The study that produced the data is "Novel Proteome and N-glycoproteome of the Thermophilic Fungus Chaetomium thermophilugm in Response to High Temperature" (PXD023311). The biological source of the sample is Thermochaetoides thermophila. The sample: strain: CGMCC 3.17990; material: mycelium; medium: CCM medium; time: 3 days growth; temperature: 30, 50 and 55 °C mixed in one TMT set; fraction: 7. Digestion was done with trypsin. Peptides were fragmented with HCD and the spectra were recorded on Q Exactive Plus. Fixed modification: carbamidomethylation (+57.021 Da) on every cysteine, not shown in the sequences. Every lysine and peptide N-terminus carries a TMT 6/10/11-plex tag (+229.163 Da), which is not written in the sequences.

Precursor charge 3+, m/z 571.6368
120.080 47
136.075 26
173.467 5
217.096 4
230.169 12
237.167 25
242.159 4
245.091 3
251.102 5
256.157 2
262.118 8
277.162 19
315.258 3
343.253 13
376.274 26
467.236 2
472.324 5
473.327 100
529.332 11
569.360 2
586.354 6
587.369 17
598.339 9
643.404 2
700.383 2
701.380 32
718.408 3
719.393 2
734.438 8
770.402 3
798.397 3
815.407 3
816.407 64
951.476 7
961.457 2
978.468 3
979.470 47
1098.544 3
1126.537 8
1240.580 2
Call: LWGDN(+0.98)YFNPK
Confidence: 0.99
PTMs: deamidation on N5 | Chemical formula: C76[13C]8H119N15[15N]2O21 | Calculated monoisotopic mass: 1711.8976 Da | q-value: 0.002 | Source protein: Elongation factor 2 (CTHT_0033570, G0S5T7) | Protein positions: 246-255 | Observed mass: 1711.889 Da | Residues whose order the peaks leave open: none
Peak annotations: 120.08: Imm-F, 136.08: Imm-Y, 230.17: cleaved tag, 237.17: y2^2+, 262.12: int. FN, 315.26: a1, 343.25: b1, 376.27: y1, 473.33: y2, 529.33: b2, 569.36: y3-H2O, 586.35: b3, 587.37: y3, 701.38: b4, 734.44: y4, 798.40: b5-H2O, 816.41: b5, 951.48: a6, 961.46: b6-H2O, 979.47: b6, 1098.54: a7, 1126.54: b7, 1240.58: b8